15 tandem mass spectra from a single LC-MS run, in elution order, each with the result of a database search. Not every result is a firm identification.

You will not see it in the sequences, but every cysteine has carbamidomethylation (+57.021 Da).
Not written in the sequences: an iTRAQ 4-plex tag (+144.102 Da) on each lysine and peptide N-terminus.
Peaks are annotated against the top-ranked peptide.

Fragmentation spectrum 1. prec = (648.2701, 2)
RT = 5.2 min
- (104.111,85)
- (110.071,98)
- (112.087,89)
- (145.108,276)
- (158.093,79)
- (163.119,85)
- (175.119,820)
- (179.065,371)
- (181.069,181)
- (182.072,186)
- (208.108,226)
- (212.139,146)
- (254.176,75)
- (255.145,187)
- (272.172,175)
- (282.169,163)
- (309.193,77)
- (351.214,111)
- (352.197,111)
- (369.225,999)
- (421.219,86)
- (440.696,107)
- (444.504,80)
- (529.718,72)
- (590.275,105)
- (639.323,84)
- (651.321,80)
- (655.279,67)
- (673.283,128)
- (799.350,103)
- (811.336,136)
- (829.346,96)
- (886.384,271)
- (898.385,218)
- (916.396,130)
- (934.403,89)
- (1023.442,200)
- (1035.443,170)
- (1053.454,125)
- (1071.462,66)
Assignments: Imm-H 110.071 | Imm-R-NH3 112.087 | intact tag 145.108 | y1-NH3 158.093 | y1 175.119 | a1 254.176 | y2-NH3 255.145 | y2 272.172 | b1 282.169 | y3-H2O 351.214 | y3-NH3 352.197 | y3 369.225 | b5-H2O 655.279 | b5 673.283 | b7-H3PO4 829.346 | y9-H3PO4 916.396 | b9-H3PO4 1023.442
Suggested sequence: HSCSGSS[Phospho]PPR (prob. 75%); or HS[Phospho]CSGSSPPR (prob. 10%); or HSCS[Phospho]GSSPPR (prob. 5%); or HSCSGS[Phospho]SPPR (prob. 5%)
The peaks do not settle the modification site.

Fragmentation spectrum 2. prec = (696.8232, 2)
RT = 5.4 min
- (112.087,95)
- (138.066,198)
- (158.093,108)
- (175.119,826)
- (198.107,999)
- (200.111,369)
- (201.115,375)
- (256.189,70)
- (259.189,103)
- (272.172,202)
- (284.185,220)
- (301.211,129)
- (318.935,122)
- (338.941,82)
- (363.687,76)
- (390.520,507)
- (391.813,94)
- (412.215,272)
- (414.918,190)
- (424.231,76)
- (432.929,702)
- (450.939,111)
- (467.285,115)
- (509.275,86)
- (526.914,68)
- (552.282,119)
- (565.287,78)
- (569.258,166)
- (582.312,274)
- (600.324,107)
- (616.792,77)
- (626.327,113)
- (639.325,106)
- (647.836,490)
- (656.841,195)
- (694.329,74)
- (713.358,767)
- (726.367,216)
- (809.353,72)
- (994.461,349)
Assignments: Imm-R-NH3 112.087 | y1-NH3 158.093 | y1 175.119 | b1 301.211 | b6-H3PO4++ 363.687 | b7-H3PO4++ 412.215 | b3-H3PO4 467.285 | y5-NH3 552.282 | b4-H3PO4 582.312 | y6 626.327 | parent-H3PO4++ 647.836 | y7 713.358 | b6-H3PO4 726.367 | y10-H3PO4 994.461
Suggested sequence: RPS[Phospho]DSGPPAER (prob. 98%)
Mods: phosphorylation on S3
Cleavages seen: 4 of 10
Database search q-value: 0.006

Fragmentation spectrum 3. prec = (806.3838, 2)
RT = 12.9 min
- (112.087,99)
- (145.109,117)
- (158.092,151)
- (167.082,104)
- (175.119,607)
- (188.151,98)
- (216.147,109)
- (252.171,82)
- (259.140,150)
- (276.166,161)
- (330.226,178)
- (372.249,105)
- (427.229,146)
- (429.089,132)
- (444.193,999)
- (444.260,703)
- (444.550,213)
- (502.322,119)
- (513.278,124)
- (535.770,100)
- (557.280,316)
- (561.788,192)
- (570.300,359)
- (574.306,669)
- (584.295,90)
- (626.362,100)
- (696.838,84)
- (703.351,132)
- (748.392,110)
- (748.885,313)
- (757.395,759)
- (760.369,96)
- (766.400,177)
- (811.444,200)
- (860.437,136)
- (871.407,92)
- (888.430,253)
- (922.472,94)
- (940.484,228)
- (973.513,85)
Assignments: Imm-R-NH3 112.087 | intact tag 145.109 | y1-NH3 158.092 | y1 175.119 | a1 188.151 | b1 216.147 | y2-NH3 259.140 | y2 276.166 | b2 372.249 | y4-NH3 427.229 | y4 444.260 | y5-H3PO4 513.278 | b9-H3PO4++ 535.770 | b4-NH3 557.280 | b4 574.306 | b10-H3PO4++ 584.295 | y6-H3PO4 626.362 | b5 703.351 | parent-H3PO4++ 757.395 | b6 760.369 | y8-H3PO4 811.444 | a7 860.437 | b7-NH3 871.407 | b7 888.430 | y9-H3PO4 940.484
Suggested sequence: ARSDEGQLS[Phospho]PATR (prob. 99%)
Mods: phosphorylation on S9
Cleavages seen: 9 of 12
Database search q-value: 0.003

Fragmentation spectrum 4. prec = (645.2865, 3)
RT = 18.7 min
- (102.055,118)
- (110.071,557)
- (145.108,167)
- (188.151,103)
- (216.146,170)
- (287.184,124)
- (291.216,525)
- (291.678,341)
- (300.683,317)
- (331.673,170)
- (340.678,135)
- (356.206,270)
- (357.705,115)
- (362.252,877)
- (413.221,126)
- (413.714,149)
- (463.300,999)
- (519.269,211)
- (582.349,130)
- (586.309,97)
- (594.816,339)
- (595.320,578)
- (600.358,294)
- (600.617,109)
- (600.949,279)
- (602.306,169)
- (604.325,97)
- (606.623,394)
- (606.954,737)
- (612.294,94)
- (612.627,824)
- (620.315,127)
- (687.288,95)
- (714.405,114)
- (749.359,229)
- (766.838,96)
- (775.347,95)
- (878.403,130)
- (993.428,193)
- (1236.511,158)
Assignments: Imm-E 102.055 | Imm-H 110.071 | intact tag 145.108 | a1 188.151 | b1 216.146 | b2 287.184 | y1 291.216 | y4-H2O++ 291.678 | y4++ 300.683 | b3-H3PO4 356.206 | y5++ 357.705 | y2 362.252 | y6-H2O++ 413.221 | y6-NH3++ 413.714 | y3 463.300 | b4-H3PO4 519.269 | y4-H2O 582.349 | y4 600.358 | parent-H3PO4+++ 612.627 | b5-H3PO4 620.315 | b11-H3PO4++ 687.288 | y5 714.405 | b6-H3PO4 749.359 | y12-H3PO4++ 775.347 | b7-H3PO4 878.403 | b8-H3PO4 993.428 | b10-H3PO4 1236.511
Suggested sequence: AAS[Phospho]YTEEDENHTAK (prob. 90%); or AASYT[Phospho]EEDENHTAK (prob. 10%)
The peaks do not settle the modification site.
Mods: phosphorylation on S3
Cleavages seen: 7 of 13
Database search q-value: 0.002

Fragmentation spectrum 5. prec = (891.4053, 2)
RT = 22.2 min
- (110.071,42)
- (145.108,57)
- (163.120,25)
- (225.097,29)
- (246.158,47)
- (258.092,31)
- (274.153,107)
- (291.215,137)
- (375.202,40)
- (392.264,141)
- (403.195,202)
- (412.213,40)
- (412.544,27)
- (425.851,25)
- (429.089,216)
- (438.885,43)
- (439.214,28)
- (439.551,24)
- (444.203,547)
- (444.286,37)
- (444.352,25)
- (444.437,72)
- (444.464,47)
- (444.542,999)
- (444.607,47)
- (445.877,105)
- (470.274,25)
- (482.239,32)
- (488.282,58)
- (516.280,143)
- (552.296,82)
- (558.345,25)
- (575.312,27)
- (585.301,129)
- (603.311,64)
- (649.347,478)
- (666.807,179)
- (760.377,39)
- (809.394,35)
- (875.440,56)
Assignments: Imm-H 110.071 | intact tag 145.108 | a1 246.158 | b1 274.153 | y1 291.215 | a2 375.202 | y2 392.264 | b2 403.195 | a3 488.282 | b3 516.280 | y3 552.296 | a4 575.312 | b4-H2O 585.301 | b4 603.311 | y4 649.347 | y5-H2O 760.377 | b6-H3PO4 809.394 | y6 875.440
Suggested sequence: EELSHS[Phospho]PEPCTK (prob. 95%)
Mods: phosphorylation on S6
Cleavages seen: 9 of 11
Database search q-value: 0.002

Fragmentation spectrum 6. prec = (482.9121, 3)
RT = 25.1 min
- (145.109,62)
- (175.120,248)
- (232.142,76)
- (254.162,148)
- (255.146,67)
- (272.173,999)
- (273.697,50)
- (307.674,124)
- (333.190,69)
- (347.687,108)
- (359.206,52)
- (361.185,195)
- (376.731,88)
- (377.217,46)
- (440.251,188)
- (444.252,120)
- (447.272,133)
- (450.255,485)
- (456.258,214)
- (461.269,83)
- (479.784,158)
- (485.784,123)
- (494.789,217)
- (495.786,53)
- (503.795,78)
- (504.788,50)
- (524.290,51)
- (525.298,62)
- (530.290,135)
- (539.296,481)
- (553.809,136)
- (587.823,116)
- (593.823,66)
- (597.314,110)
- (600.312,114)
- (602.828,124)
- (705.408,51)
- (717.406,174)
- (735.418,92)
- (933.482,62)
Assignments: intact tag 145.109 | y1 175.120 | b1 232.142 | y2-H2O 254.162 | y2-NH3 255.146 | y2 272.173 | b4++ 307.674 | a2 333.190 | b5-NH3++ 347.687 | b2 361.185 | parent-H3PO4+++ 450.255 | b7++ 461.269 | y9-H3PO4++ 494.789 | b8++ 504.788 | b9-H3PO4++ 539.296 | b10-H3PO4++ 587.823 | b4-NH3 597.314 | y7-H3PO4 735.418
Suggested sequence: SEPRPPISS[Phospho]PR (prob. 90%); or SEPRPPIS[Phospho]SPR (prob. 10%)
The peaks do not settle the modification site.
Mods: phosphorylation on S9
Cleavages seen: 7 of 10

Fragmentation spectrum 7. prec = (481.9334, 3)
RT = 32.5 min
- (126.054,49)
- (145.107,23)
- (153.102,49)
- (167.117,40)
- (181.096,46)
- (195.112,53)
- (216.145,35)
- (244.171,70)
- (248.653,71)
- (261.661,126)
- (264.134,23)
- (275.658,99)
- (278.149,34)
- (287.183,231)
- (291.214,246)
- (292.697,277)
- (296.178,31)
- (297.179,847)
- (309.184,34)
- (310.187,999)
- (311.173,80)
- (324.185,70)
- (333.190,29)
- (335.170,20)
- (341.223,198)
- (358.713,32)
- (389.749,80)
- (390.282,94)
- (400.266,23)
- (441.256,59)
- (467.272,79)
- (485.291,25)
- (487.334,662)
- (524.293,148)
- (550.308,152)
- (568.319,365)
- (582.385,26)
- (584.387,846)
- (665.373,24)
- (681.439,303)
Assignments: intact tag 145.107 | internal PP-CO 167.117 | internal PP 195.112 | b1 216.145 | y3++ 244.171 | b2 287.183 | y1 291.214 | y4++ 292.697 | y5++ 341.223 | y6++ 389.749 | y2 390.282 | b4-H2O 467.272 | y3 487.334 | b5-H3PO4 568.319 | y4 584.387 | b6-H3PO4 665.373 | y5 681.439
Suggested sequence: AAPTT[Phospho]PPPPVK (prob. 90%); or AAPT[Phospho]TPPPPVK (prob. 10%)
The peaks do not settle the modification site.
Mods: phosphorylation on T5
Cleavages seen: 8 of 10
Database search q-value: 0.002

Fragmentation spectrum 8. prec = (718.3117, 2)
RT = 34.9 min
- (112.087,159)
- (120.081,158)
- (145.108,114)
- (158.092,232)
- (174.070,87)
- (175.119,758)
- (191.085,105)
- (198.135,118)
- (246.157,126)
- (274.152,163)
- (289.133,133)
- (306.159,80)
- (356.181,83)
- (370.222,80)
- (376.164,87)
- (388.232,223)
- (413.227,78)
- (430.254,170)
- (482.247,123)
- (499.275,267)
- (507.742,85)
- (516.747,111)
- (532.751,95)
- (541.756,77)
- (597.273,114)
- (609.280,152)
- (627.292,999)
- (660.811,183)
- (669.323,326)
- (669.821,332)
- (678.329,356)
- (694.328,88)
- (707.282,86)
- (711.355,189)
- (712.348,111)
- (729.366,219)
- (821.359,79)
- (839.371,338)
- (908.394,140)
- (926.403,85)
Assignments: Imm-R-NH3 112.087 | Imm-F 120.081 | intact tag 145.108 | y1-NH3 158.092 | y1 175.119 | a1 246.157 | b1 274.152 | y2-NH3 289.133 | y2 306.159 | b5-H3PO4++ 356.181 | y3-NH3 376.164 | b2-NH3 413.227 | b2 430.254 | b3-H3PO4 499.275 | b8-H3PO4++ 516.747 | y9-H3PO4++ 532.751 | y5-H2O 609.280 | y5 627.292 | parent-H3PO4++ 669.323 | parent-H3PO4++ iso1 669.821 | b5-H3PO4 711.355 | b5-H3PO4 iso1 712.348 | y7-H2O 821.359 | y7 839.371 | y8-H3PO4 908.394
Suggested sequence: ERS[Phospho]PDSFSMR (prob. 98%)
Mods: phosphorylation on S3
Cleavages seen: 6 of 9
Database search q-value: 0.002

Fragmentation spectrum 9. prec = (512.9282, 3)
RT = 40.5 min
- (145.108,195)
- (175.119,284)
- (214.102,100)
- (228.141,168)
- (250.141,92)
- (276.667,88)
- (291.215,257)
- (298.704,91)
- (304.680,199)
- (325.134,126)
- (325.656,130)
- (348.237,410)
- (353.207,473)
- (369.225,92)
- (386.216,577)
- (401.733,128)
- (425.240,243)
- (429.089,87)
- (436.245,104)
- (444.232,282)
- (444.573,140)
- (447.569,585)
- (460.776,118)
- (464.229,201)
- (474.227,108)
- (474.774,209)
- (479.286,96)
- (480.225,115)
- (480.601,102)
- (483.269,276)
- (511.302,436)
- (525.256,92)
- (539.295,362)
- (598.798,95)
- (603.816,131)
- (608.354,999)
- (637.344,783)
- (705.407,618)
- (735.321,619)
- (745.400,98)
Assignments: intact tag 145.108 | y1 291.215 | y4++ 304.680 | y2 348.237 | y5++ 353.207 | b3-H3PO4 386.216 | y6++ 401.733 | b4-H3PO4 483.269 | y3 511.302 | y4 608.354 | b6-H3PO4 637.344 | y5 705.407 | b6 735.321
Suggested sequence: TAS[Phospho]PPGPPPYGK (prob. 90%); or T[Phospho]ASPPGPPPYGK (prob. 10%)
The peaks do not settle the modification site.
Mods: phosphorylation on S3
Cleavages seen: 6 of 11
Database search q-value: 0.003

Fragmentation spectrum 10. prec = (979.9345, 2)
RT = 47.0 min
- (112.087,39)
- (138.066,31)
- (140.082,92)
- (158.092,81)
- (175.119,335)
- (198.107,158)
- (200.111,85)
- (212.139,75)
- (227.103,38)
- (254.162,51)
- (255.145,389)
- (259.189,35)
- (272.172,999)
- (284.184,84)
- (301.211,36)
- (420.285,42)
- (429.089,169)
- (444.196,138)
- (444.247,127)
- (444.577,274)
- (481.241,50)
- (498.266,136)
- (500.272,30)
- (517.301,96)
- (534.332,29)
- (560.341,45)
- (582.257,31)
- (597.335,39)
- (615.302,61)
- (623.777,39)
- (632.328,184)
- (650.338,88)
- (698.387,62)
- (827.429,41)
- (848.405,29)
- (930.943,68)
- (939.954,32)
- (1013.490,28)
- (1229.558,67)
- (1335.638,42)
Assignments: Imm-R-NH3 112.087 | y1-NH3 158.092 | y1 175.119 | internal PE 227.103 | y2-H2O 254.162 | y2-NH3 255.145 | y2 272.172 | b1 301.211 | a2 420.285 | y4-NH3 481.241 | y4 498.266 | b3-H3PO4 517.301 | b9-H3PO4++ 582.257 | y5 597.335 | b4-H3PO4 632.328 | y6 698.387 | y7 827.429 | b6-H3PO4 848.405 | parent-H3PO4++ 930.943 | y9 1013.490 | y11 1229.558
Suggested sequence: RFS[Phospho]DSEGEETVPEPR (prob. 95%)
Mods: phosphorylation on S3
Cleavages seen: 9 of 14
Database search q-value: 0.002

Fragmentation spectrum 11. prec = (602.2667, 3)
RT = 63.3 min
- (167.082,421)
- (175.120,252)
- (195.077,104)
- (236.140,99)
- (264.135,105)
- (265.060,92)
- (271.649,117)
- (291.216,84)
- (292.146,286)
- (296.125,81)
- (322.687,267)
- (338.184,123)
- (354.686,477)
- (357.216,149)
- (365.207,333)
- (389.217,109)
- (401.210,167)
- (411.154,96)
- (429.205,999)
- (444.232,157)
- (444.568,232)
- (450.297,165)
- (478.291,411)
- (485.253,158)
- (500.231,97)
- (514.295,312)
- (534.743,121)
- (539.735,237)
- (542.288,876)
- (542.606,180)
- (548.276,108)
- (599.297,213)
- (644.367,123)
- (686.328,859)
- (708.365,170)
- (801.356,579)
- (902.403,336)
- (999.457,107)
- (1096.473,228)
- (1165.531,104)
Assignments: y1 175.120 | internal PS[Phospho] 265.060 | b3++ 271.649 | b1 292.146 | y2 338.184 | b5-H3PO4++ 354.686 | b2-CH4SO 365.207 | a2 401.210 | b2 429.205 | b3-CH4SO 478.291 | y3 485.253 | y8++ 500.231 | a3 514.295 | y9-H3PO4++ 534.743 | b3 542.288 | y4 599.297 | y5 686.328 | b5-H3PO4 708.365 | y6 801.356 | y7 902.403 | y8 999.457 | y10-H3PO4 1165.531
Suggested sequence: M[Oxidation]HLPS[Phospho]PTDSNFYR (prob. 99%)
Mods: oxidation on M1 and phosphorylation on S5
Cleavages seen: 11 of 12
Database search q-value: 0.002

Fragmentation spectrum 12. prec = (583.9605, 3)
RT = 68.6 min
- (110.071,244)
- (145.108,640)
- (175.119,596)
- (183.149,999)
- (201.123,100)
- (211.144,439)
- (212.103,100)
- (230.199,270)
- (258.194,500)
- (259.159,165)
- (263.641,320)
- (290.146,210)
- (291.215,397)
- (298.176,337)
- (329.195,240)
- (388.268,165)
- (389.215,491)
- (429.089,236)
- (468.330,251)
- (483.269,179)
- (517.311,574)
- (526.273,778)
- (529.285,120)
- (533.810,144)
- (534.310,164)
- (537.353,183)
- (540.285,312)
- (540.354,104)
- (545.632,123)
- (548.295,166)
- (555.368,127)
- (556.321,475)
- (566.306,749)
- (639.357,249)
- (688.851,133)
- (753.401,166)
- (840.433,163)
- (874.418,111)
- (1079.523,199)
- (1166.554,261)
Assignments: Imm-H 110.071 | intact tag 145.108 | y1 175.119 | a1 230.199 | b1 258.194 | y4++ 263.641 | y2 290.146 | internal PIS 298.176 | y3 389.215 | b3 468.330 | y4 526.273 | b4-H2O 537.353 | b4 555.368 | y5 639.357 | y6 753.401 | y7 840.433
Suggested sequence: LPISSS[Phospho]TSNLHVDR (prob. 40%); or LPISSST[Phospho]SNLHVDR (prob. 25%); or LPISS[Phospho]STSNLHVDR (prob. 25%); or LPIS[Phospho]SSTSNLHVDR (prob. 10%)
The peaks do not settle the modification site.

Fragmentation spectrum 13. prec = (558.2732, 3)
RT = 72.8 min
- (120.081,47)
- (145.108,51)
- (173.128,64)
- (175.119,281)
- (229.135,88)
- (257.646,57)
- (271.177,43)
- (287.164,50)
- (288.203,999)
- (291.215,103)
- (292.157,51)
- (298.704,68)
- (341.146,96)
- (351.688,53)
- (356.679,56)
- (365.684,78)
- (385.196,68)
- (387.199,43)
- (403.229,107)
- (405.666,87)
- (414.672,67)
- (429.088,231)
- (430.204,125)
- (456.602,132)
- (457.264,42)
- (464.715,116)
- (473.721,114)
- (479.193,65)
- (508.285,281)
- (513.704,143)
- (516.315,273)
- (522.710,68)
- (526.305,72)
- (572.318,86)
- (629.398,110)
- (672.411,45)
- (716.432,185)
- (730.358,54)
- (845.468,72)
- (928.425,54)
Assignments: intact tag 145.108 | y1 175.119 | b3-H3PO4++ 229.135 | b4-H3PO4++ 257.646 | y2-NH3 271.177 | y2 288.203 | b5-H2O++ 341.146 | b6-H3PO4++ 365.684 | y3 403.229 | b6-H2O++ 405.666 | b6++ 414.672 | b7-H3PO4++ 430.204 | b3-H3PO4 457.264 | b8-H3PO4++ 473.721 | b7++ 479.193 | b8-H2O++ 513.704 | y4 516.315 | b8++ 522.710 | y5 629.398 | y6 716.432 | b6-H3PO4 730.358 | y7 845.468
Suggested sequence: RSS[Phospho]GSEESILDLR (prob. 60%); or RS[Phospho]SGSEESILDLR (prob. 40%)
The peaks do not settle the modification site.

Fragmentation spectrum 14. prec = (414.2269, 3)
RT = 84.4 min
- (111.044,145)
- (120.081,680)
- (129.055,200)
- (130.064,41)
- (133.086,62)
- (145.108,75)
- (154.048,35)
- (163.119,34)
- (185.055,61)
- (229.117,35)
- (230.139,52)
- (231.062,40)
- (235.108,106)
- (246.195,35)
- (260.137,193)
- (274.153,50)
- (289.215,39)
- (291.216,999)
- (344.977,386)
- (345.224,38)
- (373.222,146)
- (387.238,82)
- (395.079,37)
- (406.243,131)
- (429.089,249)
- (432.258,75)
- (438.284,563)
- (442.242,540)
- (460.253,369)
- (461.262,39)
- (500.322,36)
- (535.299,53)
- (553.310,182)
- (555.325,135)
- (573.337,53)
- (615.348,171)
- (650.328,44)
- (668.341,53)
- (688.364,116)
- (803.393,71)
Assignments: Imm-F 120.081 | intact tag 145.108 | internal LD 229.117 | internal DD 231.062 | b1 260.137 | y1 291.216 | a2 345.224 | b2 373.222 | a3 432.258 | y2 438.284 | b3-H2O 442.242 | b3 460.253 | b3 iso1 461.262 | y3-H2O 535.299 | y3 553.310 | b4-H2O 555.325 | b4 573.337 | y4-H2O 650.328 | y4 668.341 | b5 688.364 | b6 803.393
Suggested sequence: DLSLDDFK (prob. 99%)
Mods: only the fixed ones
Cleavages seen: 7 of 7
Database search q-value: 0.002

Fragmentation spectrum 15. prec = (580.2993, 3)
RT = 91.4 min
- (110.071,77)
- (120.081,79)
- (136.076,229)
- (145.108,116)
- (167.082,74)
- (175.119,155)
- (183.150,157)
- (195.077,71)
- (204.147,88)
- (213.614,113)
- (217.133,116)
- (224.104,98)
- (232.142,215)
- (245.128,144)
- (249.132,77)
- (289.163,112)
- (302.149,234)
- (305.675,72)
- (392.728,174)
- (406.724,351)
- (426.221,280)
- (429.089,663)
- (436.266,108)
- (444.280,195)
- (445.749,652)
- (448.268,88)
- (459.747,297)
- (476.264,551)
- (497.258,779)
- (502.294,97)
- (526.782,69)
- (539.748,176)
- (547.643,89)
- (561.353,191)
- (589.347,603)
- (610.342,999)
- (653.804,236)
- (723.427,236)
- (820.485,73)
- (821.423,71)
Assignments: Imm-H 110.071 | Imm-F 120.081 | Imm-Y 136.076 | intact tag 145.108 | y1 175.119 | a1 204.147 | y3++ 213.614 | internal PF-CO 217.133 | b1 232.142 | internal PF 245.128 | y4++ 249.132 | y2 289.163 | y5++ 305.675 | y3 426.221 | a3 448.268 | b3 476.264 | y4 497.258 | y9-H3PO4++ 526.782 | parent-H3PO4+++ 547.643 | a4 561.353 | b4 589.347 | y5 610.342 | y6 723.427 | y7 820.485
Suggested sequence: SPFIYS[Phospho]PIIAHNR (prob. 99%)
Mods: phosphorylation on S6
Cleavages seen: 10 of 12
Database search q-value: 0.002

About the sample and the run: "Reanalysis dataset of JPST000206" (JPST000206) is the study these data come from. Sample from Homo sapiens. The sample: strain: HCT116; material: cells; extract: IMAC phosphopeptide enrichment; itraq mix: metastatic clone (116, 117) and non-metastatic parent clone (114, 115). The digest was prepared with trypsin. The peptides were measured on LTQ Orbitrap Velos.